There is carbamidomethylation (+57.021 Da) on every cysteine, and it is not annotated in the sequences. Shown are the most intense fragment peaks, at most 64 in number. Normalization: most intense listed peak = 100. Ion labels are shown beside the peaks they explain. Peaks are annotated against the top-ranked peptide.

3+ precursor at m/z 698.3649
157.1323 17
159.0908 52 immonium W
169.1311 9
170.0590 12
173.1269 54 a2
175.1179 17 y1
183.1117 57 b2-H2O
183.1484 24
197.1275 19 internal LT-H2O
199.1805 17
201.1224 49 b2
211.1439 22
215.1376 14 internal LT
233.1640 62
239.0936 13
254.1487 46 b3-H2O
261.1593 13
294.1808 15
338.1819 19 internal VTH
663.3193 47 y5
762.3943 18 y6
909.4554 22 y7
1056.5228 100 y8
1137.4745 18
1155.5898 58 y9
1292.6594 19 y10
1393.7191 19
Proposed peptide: LSALTDVTHVFFVSWTNR
Assignment confidence: very strong
Not ruled out: none
PTMs: none
Bonds covered: 8 of 17
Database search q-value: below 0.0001
Order not fixed by the main ion series: L1-S2, A3-T8, S14-N17

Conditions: Species sampled: Glycine max. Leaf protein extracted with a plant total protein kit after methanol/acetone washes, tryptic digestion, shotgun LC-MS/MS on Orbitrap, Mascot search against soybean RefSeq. The sample: material: leaf; setting: growth chamber, vermiculite; time: 28 days after planting. The peptides come from proteins digested with trypsin. The experiment used Q Exactive HF as its mass spectrometer.